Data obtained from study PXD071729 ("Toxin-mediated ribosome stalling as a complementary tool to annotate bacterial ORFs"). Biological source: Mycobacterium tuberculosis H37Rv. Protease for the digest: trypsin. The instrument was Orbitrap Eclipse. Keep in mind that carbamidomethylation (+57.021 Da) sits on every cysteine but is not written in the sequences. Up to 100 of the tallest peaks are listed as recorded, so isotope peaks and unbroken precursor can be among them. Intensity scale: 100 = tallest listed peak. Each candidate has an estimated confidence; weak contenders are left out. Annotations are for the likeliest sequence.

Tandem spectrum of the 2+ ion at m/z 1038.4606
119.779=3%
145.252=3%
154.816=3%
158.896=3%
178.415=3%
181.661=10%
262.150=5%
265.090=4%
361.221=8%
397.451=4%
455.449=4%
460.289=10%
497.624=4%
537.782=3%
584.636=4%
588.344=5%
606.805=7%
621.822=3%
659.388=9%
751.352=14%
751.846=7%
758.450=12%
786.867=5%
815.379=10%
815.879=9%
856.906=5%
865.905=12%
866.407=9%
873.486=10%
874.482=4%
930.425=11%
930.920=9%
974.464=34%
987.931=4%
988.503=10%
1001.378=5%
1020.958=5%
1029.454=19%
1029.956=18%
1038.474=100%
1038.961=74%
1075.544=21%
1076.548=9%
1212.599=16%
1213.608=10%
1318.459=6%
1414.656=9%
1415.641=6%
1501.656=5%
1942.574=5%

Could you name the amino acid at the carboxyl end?
Arginine, written R.

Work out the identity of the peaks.
262.15 -> y2 | 361.22 -> y3 | 460.29 -> y4 | 588.34 -> y5 | 659.39 -> y6 | 758.45 -> y7 | 873.49 -> y8 | 988.50 -> y9 | 1075.54 -> y10 | 1212.60 -> y11 | 606.81 -> y11^2 | 1414.66 -> y13 | 751.35 -> y14^2 | 786.87 -> y15^2 | 815.38 -> y16^2 | 865.91 -> y17^2 | 930.43 -> y18^2 | 987.93 -> y19^2 | 1001.38 -> b10 | 1318.46 -> b13 | 856.91 -> y17-18^2 | 1029.45 -> parent-18^2 | 815.88 -> y16^2 iso1 | 866.41 -> y17^2 iso1 | 874.48 -> y8 iso1 | 930.92 -> y18^2 iso1 | 1029.96 -> parent-18^2 iso1 | 1076.55 -> y10 iso1 | 1213.61 -> y11 iso1

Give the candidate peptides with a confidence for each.
TDETGASSDHSDDVAQVVSR
Conf.: very strong
Lower-ranked matches: none in contention

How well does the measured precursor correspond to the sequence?
Referenced to the computed m/z of 1038.4592, the error is +1.3 ppm.

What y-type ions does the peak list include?
y2, y3, y4, y5, y6, y7, y8, y9, y10, y11, y13, y14, y15, y16, y17, y18 and y19.

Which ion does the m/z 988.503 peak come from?
The peak at m/z 988.503 is y9: the last 9 residues (DDVAQVVSR), charge 1+.